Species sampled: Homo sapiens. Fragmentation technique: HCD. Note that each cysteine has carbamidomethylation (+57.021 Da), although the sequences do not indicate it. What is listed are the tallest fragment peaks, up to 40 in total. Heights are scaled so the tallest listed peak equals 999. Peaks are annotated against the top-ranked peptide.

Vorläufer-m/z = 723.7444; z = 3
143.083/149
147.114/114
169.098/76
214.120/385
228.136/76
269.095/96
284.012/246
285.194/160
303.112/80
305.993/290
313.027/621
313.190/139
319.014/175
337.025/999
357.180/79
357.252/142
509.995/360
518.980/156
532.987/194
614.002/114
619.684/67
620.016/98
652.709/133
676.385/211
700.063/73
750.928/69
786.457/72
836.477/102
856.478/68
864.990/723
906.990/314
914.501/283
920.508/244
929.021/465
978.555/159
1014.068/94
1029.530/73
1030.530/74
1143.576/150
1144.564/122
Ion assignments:
mz,ion
143.083,b2
147.114,y1
214.120,b3
285.194,a4
313.190,b4
357.180,int. ELN
357.252,y3
652.709,y18(3+)
676.385,y19(3+)
700.063,y20(3+)
836.477,y15(2+)
856.478,y16-NH3(2+)
864.990,y16(2+)
906.990,b18(2+)
920.508,y17-NH3(2+)
929.021,y17(2+)
978.555,y18(2+)
1014.068,y19(2+)
Putative IDs:
- AAAVQGTAKVTSSRQELNPLK (0.90)
Mods: none | Chemical formula: C92H161N29O31 | Calculated monoisotopic mass: 2168.1913 Da | Precursor error: +9.2 ppm | Matched intensity: 46% | Cleavages seen: 8 of 20 | Observed mass: 2168.211 Da | Residues whose order the peaks leave open: T7-N18, P19-L20